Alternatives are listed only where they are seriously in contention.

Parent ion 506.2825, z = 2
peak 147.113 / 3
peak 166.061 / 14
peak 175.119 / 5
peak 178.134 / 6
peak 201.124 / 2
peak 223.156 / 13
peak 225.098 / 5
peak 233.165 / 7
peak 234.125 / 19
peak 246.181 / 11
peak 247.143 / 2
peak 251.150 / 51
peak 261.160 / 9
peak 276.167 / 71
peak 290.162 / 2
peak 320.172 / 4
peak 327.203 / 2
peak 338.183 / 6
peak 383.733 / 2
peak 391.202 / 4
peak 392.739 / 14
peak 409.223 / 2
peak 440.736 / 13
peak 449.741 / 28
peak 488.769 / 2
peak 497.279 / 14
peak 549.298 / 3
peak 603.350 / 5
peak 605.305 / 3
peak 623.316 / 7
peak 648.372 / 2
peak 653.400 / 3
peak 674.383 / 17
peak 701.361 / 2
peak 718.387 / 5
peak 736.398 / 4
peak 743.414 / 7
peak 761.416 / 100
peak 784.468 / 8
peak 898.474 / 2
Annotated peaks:
175.119,y1
223.156,a2
225.098,int(HS)
251.150,b2
276.167,y2
320.172,b3-H2O
338.183,b3
409.223,b4
440.736,y8-H2O++
449.741,y8++
497.279,prec-H2O++
603.350,y5
674.383,y6
718.387,b7-H2O
736.398,b7
761.416,y7
898.474,y8
Peptide call: LHSAVLDTR (99%)
Mass error: -0.4 ppm | Bond coverage: 6 of 8 | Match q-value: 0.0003 | Precursor neutral mass: 1010.550 Da

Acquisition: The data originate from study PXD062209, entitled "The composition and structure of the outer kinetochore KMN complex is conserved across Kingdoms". Sample species: Arabidopsis thaliana. Conditions of this sample: material: cell suspension culture; extract: GSrhino affinity purification, on-bead digest. The proteins had been digested by trypsin. Acquired on Q Exactive.